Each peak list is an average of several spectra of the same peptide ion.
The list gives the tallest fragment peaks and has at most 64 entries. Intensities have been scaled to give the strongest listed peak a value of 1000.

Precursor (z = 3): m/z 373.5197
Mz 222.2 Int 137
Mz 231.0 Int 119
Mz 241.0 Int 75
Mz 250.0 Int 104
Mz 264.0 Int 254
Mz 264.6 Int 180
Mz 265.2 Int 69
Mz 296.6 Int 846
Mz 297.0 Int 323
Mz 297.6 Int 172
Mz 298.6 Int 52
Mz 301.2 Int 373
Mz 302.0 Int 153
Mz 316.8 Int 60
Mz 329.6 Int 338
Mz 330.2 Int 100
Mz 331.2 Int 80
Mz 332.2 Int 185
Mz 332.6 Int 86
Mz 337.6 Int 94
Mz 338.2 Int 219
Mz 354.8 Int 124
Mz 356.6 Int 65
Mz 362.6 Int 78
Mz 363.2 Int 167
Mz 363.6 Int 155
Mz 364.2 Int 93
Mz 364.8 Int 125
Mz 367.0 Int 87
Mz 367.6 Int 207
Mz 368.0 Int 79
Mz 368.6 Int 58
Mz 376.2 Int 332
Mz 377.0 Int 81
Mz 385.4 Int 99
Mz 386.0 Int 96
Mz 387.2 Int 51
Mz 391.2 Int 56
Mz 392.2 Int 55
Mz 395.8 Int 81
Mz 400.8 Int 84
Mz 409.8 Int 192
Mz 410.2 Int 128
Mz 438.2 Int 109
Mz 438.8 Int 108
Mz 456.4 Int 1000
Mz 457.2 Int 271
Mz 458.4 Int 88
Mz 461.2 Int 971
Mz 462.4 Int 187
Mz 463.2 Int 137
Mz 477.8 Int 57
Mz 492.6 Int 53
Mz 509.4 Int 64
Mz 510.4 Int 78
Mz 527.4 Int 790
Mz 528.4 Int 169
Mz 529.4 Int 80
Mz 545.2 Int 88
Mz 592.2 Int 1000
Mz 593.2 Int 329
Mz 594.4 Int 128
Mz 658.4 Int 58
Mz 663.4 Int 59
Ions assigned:
y5+: 592.2
b4+: 456.4
y4+: 461.2
y5++: 296.6
b5+: 527.4
y3+: 301.2
b6++: 329.6
y5+ isotope: 593.2
b4+ isotope: 457.2
b7++: 409.8
y4+ isotope: 462.4
y6++: 332.2
b5+ isotope: 528.4
b8++ or b4-H2O+: 438.2
y6+: 663.4
b6+: 658.4
Proposed sequence: RIDAAMC[Carbamidomethyl]GPK [99%]
Formula: C45H79N15O14S2
Calculated mass: 1117.5372 Da
Cleavages seen: 4 of 9
Protein match: Hemopexin (hpx, Q6PHG2)
Residues: 398-407
Residues the ladder does not order: R1-A4, G8-K10

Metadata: Species of origin: Danio rerio. Fragmentation by CID. The fragment scans are low resolution (about ±0.5 m/z).